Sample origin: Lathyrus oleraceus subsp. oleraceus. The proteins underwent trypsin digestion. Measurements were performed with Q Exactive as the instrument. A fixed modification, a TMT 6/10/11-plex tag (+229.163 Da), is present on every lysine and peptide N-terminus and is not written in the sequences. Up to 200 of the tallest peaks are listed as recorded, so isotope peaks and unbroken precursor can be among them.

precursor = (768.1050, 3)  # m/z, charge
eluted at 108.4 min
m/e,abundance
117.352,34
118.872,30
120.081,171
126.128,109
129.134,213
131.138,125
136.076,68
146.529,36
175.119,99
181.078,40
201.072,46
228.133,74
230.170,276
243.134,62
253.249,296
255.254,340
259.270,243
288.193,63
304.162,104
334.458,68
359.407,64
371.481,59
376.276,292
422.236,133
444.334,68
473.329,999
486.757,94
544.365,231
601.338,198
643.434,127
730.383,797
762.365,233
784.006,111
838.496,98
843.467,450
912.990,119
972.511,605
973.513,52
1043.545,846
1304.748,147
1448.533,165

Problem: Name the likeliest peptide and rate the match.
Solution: ELEELEALLADFGVAPK 99%

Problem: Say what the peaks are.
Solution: 376.276 y1 +K, 473.329 y2 +P, 544.365 y3 +A, 643.434 y4 +V, 601.338 b3 +ELE, 730.383 b4 +E, 843.467 b5 +L, 972.511 b6 +E, 1043.545 b7 +A, 228.133 int GVA, 243.134 int LE, 120.081 Imm-F, 230.170 tag ion, 126.128 tag reporter, 129.134 tag reporter, 131.138 tag reporter, 973.513 b6 13C

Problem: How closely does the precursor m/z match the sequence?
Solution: Since the calculated m/z is 768.1031, the error works out to +2.5 ppm.

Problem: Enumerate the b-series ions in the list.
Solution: b3, b4, b5, b6 and b7.